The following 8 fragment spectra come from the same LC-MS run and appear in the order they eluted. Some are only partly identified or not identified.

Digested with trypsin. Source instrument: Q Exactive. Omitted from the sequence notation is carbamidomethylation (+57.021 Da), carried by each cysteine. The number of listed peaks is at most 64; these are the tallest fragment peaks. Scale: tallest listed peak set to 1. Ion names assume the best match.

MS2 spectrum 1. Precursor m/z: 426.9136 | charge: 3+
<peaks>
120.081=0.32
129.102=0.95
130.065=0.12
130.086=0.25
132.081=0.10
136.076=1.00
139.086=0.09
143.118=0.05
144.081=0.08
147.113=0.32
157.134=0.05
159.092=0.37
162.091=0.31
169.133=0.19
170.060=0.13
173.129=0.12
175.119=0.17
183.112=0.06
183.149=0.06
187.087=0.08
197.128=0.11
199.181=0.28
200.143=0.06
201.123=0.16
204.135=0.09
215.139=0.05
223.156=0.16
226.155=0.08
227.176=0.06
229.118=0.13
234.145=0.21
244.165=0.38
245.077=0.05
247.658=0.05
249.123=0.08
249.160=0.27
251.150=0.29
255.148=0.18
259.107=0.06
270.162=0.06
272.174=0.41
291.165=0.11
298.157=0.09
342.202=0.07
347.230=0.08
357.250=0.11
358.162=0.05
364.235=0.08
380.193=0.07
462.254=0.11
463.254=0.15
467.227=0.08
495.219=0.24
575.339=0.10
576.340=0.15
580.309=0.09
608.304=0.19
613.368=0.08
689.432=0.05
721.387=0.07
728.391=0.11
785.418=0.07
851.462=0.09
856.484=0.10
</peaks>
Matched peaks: 147.113 is y1 +K, 244.165 is y2 +P, 357.250 is y3 +L, 247.658 is y4^2 +H, 851.462 is y7 +DEL, 785.418 is b6, 129.102 is y1-H2O, 130.086 is y1-NH3, 226.155 is y2-H2O, 298.157 is b2-NH3, 159.092 is imm. W
Peptide candidates:
- KWIDELHLPK | 99%
Intensity explained: 27%
Peptide ends: one end was not made by the enzyme

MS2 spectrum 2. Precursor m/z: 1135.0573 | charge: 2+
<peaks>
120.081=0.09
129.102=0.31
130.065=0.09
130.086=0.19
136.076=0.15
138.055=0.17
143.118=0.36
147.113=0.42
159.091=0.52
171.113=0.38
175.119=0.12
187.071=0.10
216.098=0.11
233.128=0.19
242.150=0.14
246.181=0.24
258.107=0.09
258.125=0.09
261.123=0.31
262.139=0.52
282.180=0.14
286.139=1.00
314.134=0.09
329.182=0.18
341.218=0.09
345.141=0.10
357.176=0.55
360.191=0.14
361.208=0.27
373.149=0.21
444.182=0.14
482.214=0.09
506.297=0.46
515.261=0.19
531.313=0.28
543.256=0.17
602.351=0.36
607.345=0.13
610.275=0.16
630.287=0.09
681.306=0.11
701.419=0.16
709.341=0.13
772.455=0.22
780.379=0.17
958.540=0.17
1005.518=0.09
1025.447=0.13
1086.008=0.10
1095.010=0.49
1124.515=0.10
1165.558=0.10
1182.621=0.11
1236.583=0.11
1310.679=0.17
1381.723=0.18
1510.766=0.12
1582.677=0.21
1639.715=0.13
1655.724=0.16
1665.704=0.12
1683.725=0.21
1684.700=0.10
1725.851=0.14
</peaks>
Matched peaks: 147.113 is y1 +K, 262.139 is y2 +D, 361.208 is y3 +V, 531.313 is y5 +GL, 602.351 is y6 +A, 701.419 is y7 +V, 772.455 is y8 +A, 958.540 is y9 +W, 1182.621 is y11 +SH, 1310.679 is y13 +GA, 1381.723 is y14 +A, 1510.766 is y15 +E, 1725.851 is y17 +SQ, 171.113 is b2 +AV, 286.139 is b3 +D, 357.176 is b4 +A, 543.256 is b5 +W, 630.287 is b6 +S, 129.102 is y1-H2O, 130.086 is y1-NH3, 143.118 is a2, 329.182 is a4, 515.261 is a5, 187.071 is DA internal, 216.098 is SQ internal, 242.150 is AVA internal, 258.107 is QE internal, 258.125 is AW internal, 341.218 is VAGL internal, 345.141 is SQE internal, 373.149 is DAW internal, 482.214 is ASHW internal, 159.091 is imm. W
Peptide candidates:
- AVDAWSQEAGASHWAVAGLVDK with an M+1 precursor | 99%
Intensity explained: 62%

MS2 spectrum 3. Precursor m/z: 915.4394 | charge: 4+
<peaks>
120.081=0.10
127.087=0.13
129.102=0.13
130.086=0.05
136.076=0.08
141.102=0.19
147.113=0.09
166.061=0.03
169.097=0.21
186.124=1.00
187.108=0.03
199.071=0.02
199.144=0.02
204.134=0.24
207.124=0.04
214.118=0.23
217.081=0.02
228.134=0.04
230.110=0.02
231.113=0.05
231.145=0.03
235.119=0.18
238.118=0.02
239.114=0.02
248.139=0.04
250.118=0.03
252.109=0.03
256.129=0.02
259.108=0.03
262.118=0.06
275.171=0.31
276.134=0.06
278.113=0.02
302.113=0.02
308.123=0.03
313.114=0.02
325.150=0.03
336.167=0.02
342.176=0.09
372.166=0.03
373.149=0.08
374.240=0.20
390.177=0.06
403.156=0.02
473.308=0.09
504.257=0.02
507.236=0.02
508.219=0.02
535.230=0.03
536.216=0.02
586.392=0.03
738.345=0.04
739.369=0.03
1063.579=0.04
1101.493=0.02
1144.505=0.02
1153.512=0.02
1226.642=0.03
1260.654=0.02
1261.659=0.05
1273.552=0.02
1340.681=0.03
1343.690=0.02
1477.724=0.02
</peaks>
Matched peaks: 147.113 is y1 +K, 204.134 is y2 +G, 275.171 is y3 +A, 374.240 is y4 +V, 473.308 is y5 +V, 586.392 is y6 +I, 1063.579 is y11, 1226.642 is y12 +Y, 1340.681 is y13 +N, 739.369 is y14^2 +H, 214.118 is b2 +NV, 342.176 is b3 +Q, 129.102 is y1-H2O, 130.086 is y1-NH3, 187.108 is y2-NH3, 325.150 is b3-NH3, 186.124 is a2, 199.071 is TD-H2O internal, 199.144 is VV internal, 207.124 is PH-CO internal, 217.081 is TD internal, 228.134 is VQ internal, 235.119 is PH internal, 239.114 is HT internal, 248.139 is QF-CO internal, 250.118 is NY-CO internal, 252.109 is HN internal, 262.118 is FN internal, 276.134 is QF internal, 278.113 is NY internal, 336.167 is PHT internal, 372.166 is SFH internal, 390.177 is QFN internal, 120.081 is imm. F, 136.076 is imm. Y
Peptide candidates:
- NVQFNYPHTSVTDVTQNSFHNYFGGSEIVVAGK with an M+2 precursor | 35%
- NVQFNYPHTSVTDVTQN[Deamidated]SFHNYFGGSEIVVAGK with an M+1 precursor | 25%
- NVQFN[Deamidated]YPHTSVTDVTQNSFHNYFGGSEIVVAGK with an M+1 precursor | 20%
- NVQFNYPHTSVTDVTQ[Deamidated]NSFHNYFGGSEIVVAGK with an M+1 precursor | 5%
A deamidated peptide is hard to tell from a heavier isotope of the unmodified one.

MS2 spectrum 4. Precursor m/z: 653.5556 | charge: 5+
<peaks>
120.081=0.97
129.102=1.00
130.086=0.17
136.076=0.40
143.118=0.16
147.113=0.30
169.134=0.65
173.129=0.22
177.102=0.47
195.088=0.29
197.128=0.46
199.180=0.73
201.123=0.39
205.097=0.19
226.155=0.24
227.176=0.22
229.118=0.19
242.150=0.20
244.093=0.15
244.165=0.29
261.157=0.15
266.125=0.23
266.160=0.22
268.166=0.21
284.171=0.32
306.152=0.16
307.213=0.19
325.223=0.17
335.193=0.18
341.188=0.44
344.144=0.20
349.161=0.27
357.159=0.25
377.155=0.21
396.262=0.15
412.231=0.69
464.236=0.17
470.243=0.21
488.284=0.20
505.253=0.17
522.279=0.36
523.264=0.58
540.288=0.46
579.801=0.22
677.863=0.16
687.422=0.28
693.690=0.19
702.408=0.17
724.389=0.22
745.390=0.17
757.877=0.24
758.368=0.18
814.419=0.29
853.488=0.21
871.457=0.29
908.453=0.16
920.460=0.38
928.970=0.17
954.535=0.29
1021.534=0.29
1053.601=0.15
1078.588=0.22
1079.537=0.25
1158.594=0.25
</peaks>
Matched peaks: 147.113 is y1 +K, 284.171 is y2 +H, 412.231 is y4 +AG, 540.288 is y5 +Q, 853.488 is y8 +SLL, 954.535 is y9 +T, 1053.601 is y10 +V, 226.155 is b2 +KP, 325.223 is b3 +V, 396.262 is b4 +A, 745.390 is b7 +FSD, 908.453 is b8 +Y, 1021.534 is b9 +I, 1158.594 is b10 +H, 579.801 is b10^2, 677.863 is b12^2 +PV, 757.877 is b13^2 +C, 814.419 is b14^2 +L, 920.460 is b16^2 +PD, 129.102 is y1-H2O, 130.086 is y1-NH3, 266.160 is y2-H2O, 523.264 is y5-NH3, 307.213 is b3-H2O, 169.134 is PV-CO internal, 173.129 is VT-CO internal, 195.088 is GH internal, 197.128 is PV internal, 199.180 is LL-CO internal, 201.123 is VT internal, 227.176 is LL internal, 242.150 is QI internal, 266.125 is AGH internal, 268.166 is PVA internal, 357.159 is PVC internal, 470.243 is PVCL internal, 120.081 is imm. F, 136.076 is imm. Y
Peptide candidates:
- KPVAFSDYIHPVCLPDKQIVTSLLQAGHK with an M+2 precursor | 98%
Intensity explained: 68%

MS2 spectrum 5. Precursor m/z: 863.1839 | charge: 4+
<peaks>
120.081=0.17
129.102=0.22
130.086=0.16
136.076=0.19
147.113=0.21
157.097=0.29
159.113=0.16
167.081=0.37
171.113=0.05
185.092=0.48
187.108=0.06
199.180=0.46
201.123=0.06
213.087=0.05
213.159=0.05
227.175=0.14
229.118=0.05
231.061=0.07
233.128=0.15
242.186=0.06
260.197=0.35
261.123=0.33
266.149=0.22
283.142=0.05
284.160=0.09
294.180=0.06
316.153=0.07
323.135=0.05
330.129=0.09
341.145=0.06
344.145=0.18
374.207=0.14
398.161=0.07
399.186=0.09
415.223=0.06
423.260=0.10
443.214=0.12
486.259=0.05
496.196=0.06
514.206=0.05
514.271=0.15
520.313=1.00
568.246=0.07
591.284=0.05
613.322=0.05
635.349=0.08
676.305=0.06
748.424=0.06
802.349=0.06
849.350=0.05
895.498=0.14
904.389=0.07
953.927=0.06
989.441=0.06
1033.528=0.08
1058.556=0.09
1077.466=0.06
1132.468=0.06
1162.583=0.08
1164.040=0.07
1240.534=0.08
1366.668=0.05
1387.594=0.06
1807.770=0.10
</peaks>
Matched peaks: 147.113 is y1 +K, 260.197 is y2 +L, 423.260 is y3 +Y, 520.313 is y4 +P, 748.424 is y6 +ID, 895.498 is y7 +F, 1058.556 is y8 +Y, 1164.040 is y19^2, 227.175 is b2 +LL, 129.102 is y1-H2O, 130.086 is y1-NH3, 242.186 is y2-H2O, 199.180 is a2, 266.149 is PSV-H2O internal, 284.160 is PSV internal, 330.129 is VN[Deamidated]D internal, 344.145 is N[Deamidated]DI internal, 374.207 is PYL internal, 399.186 is PSVN[Deamidated] internal, 443.214 is VN[Deamidated]DI internal, 120.081 is imm. F, 136.076 is imm. Y
Peptide candidates:
- LLPSVN[Deamidated]DIVAVGPEHFYATNDHYFIDPYLK with an M+1 precursor | 80%
- LLPSVNDIVAVGPEHFYATNDHYFIDPYLK with an M+2 precursor | 5%
- LLPSVNDIVAVGPEHFYATN[Deamidated]DHYFIDPYLK with an M+1 precursor | 5%
A deamidated peptide is hard to tell from a heavier isotope of the unmodified one.

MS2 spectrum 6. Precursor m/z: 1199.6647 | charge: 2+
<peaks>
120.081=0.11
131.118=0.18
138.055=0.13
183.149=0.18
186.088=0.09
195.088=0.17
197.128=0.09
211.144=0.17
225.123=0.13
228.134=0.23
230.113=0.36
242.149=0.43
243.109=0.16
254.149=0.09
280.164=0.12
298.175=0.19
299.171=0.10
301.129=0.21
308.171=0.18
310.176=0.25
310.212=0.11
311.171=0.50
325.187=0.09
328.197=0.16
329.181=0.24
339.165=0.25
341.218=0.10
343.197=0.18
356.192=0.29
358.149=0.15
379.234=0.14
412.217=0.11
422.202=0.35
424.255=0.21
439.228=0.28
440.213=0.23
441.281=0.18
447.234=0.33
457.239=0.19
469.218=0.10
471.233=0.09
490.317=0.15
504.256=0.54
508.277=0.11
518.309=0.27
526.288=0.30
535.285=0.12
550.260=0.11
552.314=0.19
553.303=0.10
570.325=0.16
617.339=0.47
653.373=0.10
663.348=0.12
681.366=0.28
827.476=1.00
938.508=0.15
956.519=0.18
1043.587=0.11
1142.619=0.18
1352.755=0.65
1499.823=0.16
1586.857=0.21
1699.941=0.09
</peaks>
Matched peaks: 310.176 is y2 +YK, 447.234 is y3 +H, 504.256 is y4 +G, 617.339 is y5 +L, 827.476 is y7 +PI, 956.519 is y8 +E, 1352.755 is y12, 1499.823 is y13 +F, 1586.857 is y14 +S, 1699.941 is y15 +L, 242.149 is b2 +LQ, 299.171 is b3 +G, 356.192 is b4 +G, 570.325 is b6 +LT, 1142.619 is b11, 938.508 is y8-H2O, 225.123 is b2-NH3, 339.165 is b4-NH3, 552.314 is b6-H2O, 553.303 is b6-NH3, 328.197 is a4, 183.149 is PL-CO internal, 186.088 is QG internal, 195.088 is GH internal, 211.144 is PL internal, 228.134 is GGL internal, 230.113 is TQ internal, 243.109 is QGG internal, 280.164 is PLS-H2O internal, 298.175 is PLS internal, 301.129 is HY internal, 308.171 is LGH internal, 311.171 is QLS-H2O internal, 325.187 is LTQ-H2O internal, 329.181 is QLS internal, 343.197 is LTQ internal, 358.149 is GHY internal, 471.233 is LGHY internal, 518.309 is PILGH internal, 526.288 is PLSVE internal, 681.366 is PILGHY internal, 120.081 is imm. F
Peptide candidates:
- LQGGLTQLSFPLSVEPILGHYK with an M+1 precursor | 85%
- LQGGTLQLSFPLSVEPILGHYK with an M+1 precursor | 15%
The order of two neighbouring residues is in doubt.
Intensity explained: 76%

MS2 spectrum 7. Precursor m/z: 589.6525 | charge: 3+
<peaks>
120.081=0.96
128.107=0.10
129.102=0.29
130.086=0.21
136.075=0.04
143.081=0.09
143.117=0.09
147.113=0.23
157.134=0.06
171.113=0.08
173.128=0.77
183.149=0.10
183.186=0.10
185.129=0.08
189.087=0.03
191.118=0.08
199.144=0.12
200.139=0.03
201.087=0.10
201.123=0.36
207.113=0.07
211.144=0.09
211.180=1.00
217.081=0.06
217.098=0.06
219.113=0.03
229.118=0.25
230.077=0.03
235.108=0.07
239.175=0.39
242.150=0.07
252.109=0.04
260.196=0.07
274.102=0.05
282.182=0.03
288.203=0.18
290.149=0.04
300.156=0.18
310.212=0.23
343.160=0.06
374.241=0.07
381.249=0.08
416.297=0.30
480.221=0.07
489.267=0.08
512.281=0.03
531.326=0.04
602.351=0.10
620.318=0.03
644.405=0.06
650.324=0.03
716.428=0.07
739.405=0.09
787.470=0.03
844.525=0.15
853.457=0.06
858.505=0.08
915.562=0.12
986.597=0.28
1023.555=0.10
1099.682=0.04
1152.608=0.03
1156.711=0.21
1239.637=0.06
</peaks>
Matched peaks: 147.113 is y1 +K, 260.196 is y2 +L, 374.241 is y3 +N, 489.267 is y4 +D, 602.351 is y5 +L, 739.405 is y6 +H, 853.457 is y7 +N, 1023.555 is y9 +GL, 512.281 is y9^2, 1152.608 is y10 +E, 1239.637 is y11 +S, 620.318 is y11^2, 239.175 is b2 +[Delta:H(2)C(2)]-VL, 310.212 is b3 +A, 381.249 is b4 +A, 129.102 is y1-H2O, 130.086 is y1-NH3, 211.180 is a2, 143.081 is AA internal, 143.117 is GL-CO internal, 157.134 is LA-CO internal, 171.113 is GL internal, 185.129 is LA internal, 189.087 is SE-CO internal, 191.118 is AF-CO internal, 201.123 is LD-CO internal, 207.113 is FS-CO internal, 217.081 is SE internal, 217.098 is FS-H2O internal, 219.113 is AF internal, 229.118 is LD internal, 230.077 is DN internal, 235.108 is FS internal, 252.109 is NH internal, 274.102 is SEG internal, 290.149 is AAF internal, 300.156 is EGL internal, 343.160 is LDN internal, 480.221 is NHLD internal, 120.081 is imm. F
Peptide candidates:
- [Delta:H(2)C(2)]-VLAAFSEGLNHLDNLK | 85%
- anything else | 15%
Intensity explained: 66%

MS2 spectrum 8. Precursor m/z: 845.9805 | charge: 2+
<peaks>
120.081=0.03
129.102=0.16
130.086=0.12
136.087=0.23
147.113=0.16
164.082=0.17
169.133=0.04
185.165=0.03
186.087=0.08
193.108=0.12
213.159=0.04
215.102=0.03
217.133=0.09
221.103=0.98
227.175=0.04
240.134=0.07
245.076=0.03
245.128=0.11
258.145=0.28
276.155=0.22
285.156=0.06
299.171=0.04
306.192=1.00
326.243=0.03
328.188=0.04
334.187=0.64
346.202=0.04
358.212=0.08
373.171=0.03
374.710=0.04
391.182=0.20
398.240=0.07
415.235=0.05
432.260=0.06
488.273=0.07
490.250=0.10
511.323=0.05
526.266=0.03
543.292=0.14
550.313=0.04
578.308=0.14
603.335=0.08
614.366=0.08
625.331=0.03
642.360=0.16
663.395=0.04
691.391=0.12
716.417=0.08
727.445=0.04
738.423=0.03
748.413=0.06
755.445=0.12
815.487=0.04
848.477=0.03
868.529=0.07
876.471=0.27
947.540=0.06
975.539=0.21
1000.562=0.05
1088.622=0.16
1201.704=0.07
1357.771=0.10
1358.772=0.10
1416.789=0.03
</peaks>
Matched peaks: 147.113 is y1 +K, 276.155 is y2 +E, 391.182 is y3 +D, 490.250 is y4 +V, 603.335 is y5 +L, 716.417 is y6 +L, 815.487 is y7 +V, 1000.562 is y9 +GQ, 1357.771 is y12 +PFL, 164.082 is b1 +[Delta:H(2)C(2)]-H, 221.103 is b2 +G, 334.187 is b3 +I, 578.308 is b5 +PF, 691.391 is b6 +L, 748.413 is b7 +G, 374.710 is b7^2, 876.471 is b8 +Q, 975.539 is b9 +V, 488.273 is b9^2, 1088.622 is b10 +L, 1201.704 is b11 +L, 129.102 is y1-H2O, 130.086 is y1-NH3, 258.145 is y2-H2O, 373.171 is y3-H2O, 136.087 is a1, 193.108 is a2, 306.192 is a3, 550.313 is a5, 663.395 is a6, 848.477 is a8, 947.540 is a9, 185.165 is VL-CO internal, 186.087 is GQ internal, 213.159 is VL internal, 215.102 is VD internal, 217.133 is PF-CO internal, 227.175 is LL internal, 245.076 is DE internal, 245.128 is PF internal, 285.156 is GQV internal, 299.171 is LGQ internal, 326.243 is VLL internal, 328.188 is LVD internal, 358.212 is IPF internal, 398.240 is LGQV internal, 415.235 is GIPF internal, 543.292 is PFLGQ internal, 642.360 is PFLGQV internal, 120.081 is imm. F, 1358.772 is y12 13C
Peptide candidates:
- [Delta:H(2)C(2)]-HGIPFLGQVLLVDEK | 85%
- anything else | 15%
Intensity explained: 91%